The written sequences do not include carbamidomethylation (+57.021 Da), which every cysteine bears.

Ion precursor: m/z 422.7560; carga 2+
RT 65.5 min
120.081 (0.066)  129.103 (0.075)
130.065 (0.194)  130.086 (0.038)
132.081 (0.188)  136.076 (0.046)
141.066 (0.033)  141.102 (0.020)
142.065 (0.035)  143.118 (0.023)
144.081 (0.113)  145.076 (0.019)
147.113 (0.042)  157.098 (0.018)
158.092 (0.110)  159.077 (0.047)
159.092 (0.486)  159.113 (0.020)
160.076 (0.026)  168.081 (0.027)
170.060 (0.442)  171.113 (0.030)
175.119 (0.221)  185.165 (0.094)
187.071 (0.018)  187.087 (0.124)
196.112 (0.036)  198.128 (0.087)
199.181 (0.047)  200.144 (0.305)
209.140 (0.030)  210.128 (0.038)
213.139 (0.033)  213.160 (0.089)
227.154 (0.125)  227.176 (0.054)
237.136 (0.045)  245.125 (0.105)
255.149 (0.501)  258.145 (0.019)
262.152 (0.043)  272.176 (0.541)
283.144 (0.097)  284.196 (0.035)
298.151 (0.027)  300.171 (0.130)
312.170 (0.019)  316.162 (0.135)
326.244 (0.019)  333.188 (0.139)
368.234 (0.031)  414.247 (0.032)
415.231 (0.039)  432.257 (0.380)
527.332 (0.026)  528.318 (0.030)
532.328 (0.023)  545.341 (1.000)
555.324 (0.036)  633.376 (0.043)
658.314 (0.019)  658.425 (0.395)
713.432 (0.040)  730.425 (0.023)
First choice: WLLVASR [near certain, 99%]
Mods: none
Elemental formula: C40H65N11O9
Monoisotopic mass: 843.4967 Da
Precursor error: +0.9 ppm
Share of listed intensity explained: 58%
Cleavages seen: 6 of 6
Measured neutral mass: 843.497 Da
Labelled peaks:
internal AS-H2O 141.07
internal VA-CO 143.12
y1-NH3 158.09
internal AS 159.08
Imm-W 159.09
internal VA 171.11
y1 175.12
internal LV-CO 185.17
internal LL-CO 199.18
internal LV 213.16
internal LL 227.18
y2-NH3 245.13
internal VAS 258.15
y2 262.15
a2 272.18
internal LVA 284.20
b2 300.17
y3-NH3 316.16
internal LLV 326.24
y3 333.19
prec-NH3++ 414.25
y4-NH3 415.23
y4 432.26
y5-H2O 527.33
y5-NH3 528.32
y5 545.34
y6 658.43

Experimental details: Sample conditions: organism: Clostridium kluyveri-dominated enrichment culture; material: cell pellet; medium: mineral medium. Enzyme: trypsin. The instrument in this experiment was Q Exactive; ions were fragmented by HCD.